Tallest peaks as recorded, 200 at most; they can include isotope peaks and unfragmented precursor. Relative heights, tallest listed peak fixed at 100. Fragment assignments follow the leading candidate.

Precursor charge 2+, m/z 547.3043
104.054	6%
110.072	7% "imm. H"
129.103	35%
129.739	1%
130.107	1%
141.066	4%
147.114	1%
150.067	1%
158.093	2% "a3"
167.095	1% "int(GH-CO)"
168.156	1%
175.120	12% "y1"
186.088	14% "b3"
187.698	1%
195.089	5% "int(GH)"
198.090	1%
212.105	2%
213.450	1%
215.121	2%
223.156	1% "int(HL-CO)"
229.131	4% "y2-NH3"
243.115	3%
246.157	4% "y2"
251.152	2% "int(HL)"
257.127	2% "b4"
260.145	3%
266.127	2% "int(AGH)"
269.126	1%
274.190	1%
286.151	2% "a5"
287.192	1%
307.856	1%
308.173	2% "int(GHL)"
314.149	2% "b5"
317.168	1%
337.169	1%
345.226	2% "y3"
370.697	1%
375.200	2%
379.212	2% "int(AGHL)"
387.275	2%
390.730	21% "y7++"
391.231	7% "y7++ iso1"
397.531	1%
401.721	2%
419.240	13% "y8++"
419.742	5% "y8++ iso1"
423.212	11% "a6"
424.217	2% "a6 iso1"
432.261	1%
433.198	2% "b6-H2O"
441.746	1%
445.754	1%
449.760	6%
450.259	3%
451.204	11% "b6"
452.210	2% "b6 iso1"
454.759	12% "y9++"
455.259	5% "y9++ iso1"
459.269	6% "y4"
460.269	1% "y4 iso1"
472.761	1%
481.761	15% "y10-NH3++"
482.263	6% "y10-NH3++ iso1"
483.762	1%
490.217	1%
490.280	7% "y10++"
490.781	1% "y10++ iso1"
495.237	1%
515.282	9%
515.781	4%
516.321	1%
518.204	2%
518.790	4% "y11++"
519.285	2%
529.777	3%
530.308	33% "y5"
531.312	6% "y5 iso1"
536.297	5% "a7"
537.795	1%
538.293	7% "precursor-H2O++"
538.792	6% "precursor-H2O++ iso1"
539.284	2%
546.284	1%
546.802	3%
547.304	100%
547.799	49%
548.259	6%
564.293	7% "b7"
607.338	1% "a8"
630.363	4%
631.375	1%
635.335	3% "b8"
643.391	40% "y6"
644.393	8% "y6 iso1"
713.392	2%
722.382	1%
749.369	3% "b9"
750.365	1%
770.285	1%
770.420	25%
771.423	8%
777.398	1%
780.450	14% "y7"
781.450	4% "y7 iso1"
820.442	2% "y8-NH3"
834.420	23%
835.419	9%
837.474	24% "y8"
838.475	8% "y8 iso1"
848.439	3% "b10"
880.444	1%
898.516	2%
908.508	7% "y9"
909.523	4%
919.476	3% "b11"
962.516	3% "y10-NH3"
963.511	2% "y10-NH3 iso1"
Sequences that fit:
1. GGAAGHLANVAR - 90%
Modifications: none
Formula: C45H76N18O14
Theoretical neutral mass: 1092.5788 Da
Precursor mass error: +13.9 ppm
Intensity explained: 52%
Backbone bonds with an ion: 11 of 11
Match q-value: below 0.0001
From protein: Phosphoenolpyruvate synthase (C3Y92_01910, A0A4P6HTA3)
Order not shown by the fragments: none
Likely also present: MKGM[Oxidation]NELVR/2 at m/z 547.28, with 260.145 -> b2 | 274.190 -> y2 | 317.168 -> b3 | 387.275 -> y3 | 630.363 -> y5 | 777.398 -> y6 | 834.420 -> y7

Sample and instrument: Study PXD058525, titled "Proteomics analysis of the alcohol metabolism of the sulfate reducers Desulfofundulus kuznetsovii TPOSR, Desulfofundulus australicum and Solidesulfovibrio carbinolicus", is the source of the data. Sample details: material: cells; genotype: wild type; treatment: electron donor: ethanol; dose: 20 mM; medium: sulfate basal medium with cobalt and vitamin B12; time: mid-exponential phase. Cleaved with trypsin. MS2 spectra: HCD, acquired on Orbitrap Exploris 480.